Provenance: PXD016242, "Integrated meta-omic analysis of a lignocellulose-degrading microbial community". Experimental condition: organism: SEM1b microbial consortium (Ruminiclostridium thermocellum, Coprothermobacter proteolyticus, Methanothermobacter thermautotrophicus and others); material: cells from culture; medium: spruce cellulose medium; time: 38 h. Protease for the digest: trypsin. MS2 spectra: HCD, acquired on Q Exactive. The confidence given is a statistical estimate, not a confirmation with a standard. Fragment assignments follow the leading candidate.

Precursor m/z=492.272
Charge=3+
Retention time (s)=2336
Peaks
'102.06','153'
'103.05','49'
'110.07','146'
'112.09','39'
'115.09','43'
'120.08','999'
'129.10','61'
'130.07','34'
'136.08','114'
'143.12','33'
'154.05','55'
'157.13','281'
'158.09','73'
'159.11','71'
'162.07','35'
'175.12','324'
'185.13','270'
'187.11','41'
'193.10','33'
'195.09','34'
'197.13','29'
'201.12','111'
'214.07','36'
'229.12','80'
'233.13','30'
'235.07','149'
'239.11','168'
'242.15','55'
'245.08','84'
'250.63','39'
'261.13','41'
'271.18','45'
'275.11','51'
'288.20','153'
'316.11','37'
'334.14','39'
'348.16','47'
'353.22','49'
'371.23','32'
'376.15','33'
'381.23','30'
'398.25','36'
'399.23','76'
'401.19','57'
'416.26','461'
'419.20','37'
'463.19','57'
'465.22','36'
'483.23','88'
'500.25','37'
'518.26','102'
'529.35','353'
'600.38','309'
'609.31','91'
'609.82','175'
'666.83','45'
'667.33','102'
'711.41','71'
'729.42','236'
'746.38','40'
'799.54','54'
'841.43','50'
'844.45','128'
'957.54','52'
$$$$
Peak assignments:
102.06 → imm. E
112.09 → imm. R-NH3
157.13 → a2
158.09 → y1-NH3
159.11 → internal-VS-CO
175.12 → y1
185.13 → b2
187.11 → internal-VS
201.12 → internal-LD-CO
229.12 → internal-LD
233.13 → internal-M[Oxidation]L-CO
235.07 → internal-SM[Oxidation]
242.15 → internal-IQ
245.08 → internal-DE
261.13 → internal-M[Oxidation]L
271.18 → y2-NH3
288.20 → y2
316.11 → internal-DEA
334.14 → internal-VSM[Oxidation]
348.16 → internal-SM[Oxidation]L
353.22 → b4-H2O
371.23 → b4
376.15 → internal-M[Oxidation]LD
398.25 → y3-H2O
399.23 → y3-NH3
416.26 → y3
463.19 → internal-SM[Oxidation]LD
500.25 → b5-H2O
518.26 → b5
529.35 → y4
600.38 → y5
711.41 → y6-H2O
729.42 → y6
746.38 → b7
844.45 → y7
957.54 → y8
What it could be:
1. LAVSM[Oxidation]LDEAIQLR: almost certain
PTMs: oxidation on M5; Chemical formula: C63H111N17O21S; Monoisotopic mass: 1473.7861 Da; Share of listed intensity explained: 61%; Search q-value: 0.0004; Stretches of unproven order: L1-A2, V3-S4